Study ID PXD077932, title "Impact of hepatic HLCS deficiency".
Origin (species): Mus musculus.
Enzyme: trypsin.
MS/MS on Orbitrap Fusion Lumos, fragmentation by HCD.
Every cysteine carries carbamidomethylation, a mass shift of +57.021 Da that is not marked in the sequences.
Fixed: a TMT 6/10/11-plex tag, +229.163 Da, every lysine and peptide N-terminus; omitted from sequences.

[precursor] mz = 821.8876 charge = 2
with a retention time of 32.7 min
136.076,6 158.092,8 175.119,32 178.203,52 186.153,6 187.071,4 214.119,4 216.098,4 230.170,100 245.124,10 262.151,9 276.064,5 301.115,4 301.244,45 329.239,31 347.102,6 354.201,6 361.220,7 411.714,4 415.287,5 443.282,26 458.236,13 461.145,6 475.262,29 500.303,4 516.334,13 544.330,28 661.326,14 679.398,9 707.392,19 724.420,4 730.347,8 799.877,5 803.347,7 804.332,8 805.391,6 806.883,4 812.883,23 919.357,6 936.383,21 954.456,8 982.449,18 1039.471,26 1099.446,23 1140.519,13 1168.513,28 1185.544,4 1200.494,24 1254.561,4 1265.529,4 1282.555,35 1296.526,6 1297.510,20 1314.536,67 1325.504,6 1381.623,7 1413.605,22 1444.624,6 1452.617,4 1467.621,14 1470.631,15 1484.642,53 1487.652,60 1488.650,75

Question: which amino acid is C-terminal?
Arginine, written R.

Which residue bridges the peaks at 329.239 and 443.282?
Observed difference: 114.043. Matching residue: asparagine (N). Residue mass: 114.043.

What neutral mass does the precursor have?
1641.761 Da, from (m/z − 1.00728) × 2.

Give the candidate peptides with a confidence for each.
1. VNTYDCGENVSR (prob. 0.99)

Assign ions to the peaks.
Imm-Y 136.08, y1-NH3 158.09, y1 175.12, internal GE 187.07, internal NV 214.12, internal NT 216.10, intact tag 230.17, y2-NH3 245.12, y2 262.15, internal DC 276.06, internal GEN 301.12, a1 301.24, b1 329.24, internal CGE 347.10, y3 361.22, a2 415.29, b2 443.28, y4-NH3 458.24, internal CGEN 461.15, y4 475.26, a3 516.33, b3 544.33, y6 661.33, a4 679.40, b4 707.39, y7-H2O 803.35, y7-NH3 804.33, b5-NH3 805.39, parent-H2O²⁺ 812.88, y8-NH3 919.36, y8 936.38, a6 954.46, b6 982.45, b7 1039.47, y9 1099.45, a8 1140.52, b8 1168.51, y10 1200.49, a9 1254.56, b9-NH3 1265.53, b9 1282.56, y11-H2O 1296.53, y11-NH3 1297.51, y11 1314.54, b10 1381.62

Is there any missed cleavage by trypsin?
Count: 0.

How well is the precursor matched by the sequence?
Theory gives m/z 821.8883; the error is then -0.8 ppm.